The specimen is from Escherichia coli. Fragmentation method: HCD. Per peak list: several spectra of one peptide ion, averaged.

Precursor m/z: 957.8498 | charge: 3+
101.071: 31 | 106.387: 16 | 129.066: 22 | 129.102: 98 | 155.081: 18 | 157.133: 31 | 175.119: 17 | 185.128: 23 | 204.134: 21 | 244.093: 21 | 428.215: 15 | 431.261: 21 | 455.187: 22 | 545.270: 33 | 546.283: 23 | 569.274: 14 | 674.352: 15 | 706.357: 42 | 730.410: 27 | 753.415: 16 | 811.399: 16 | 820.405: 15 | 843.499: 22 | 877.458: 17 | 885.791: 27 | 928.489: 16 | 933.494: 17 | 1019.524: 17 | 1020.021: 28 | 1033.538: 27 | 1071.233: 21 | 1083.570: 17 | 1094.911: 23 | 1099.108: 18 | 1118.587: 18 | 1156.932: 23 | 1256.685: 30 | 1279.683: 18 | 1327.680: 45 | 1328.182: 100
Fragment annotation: 204.134 -> y2 +GK | 431.261 -> y4 +VQ | 546.283 -> y5 +D | 730.410 -> y7 +AL | 843.499 -> y8 +I | 1256.685 -> y12 | 1099.108 -> y20^2+ | 1279.683 -> y23^2+ +DFV | 185.128 -> b2 +AL | 129.102 -> y1-18 | 157.133 -> a2 | 101.071 -> immonium Q
Top hit: ALQ[Deamidated]DFVIDKIDDLKGQDIIALDVQGK
ID confidence: medium
Could also be: ALQDFVIDKIDDLKGQ[Deamidated]DIIALDVQGK, very low
Protein match: Ribosomal silencing factor RsfS (rsfS, P0AAT6)
Protein's organism: Escherichia coli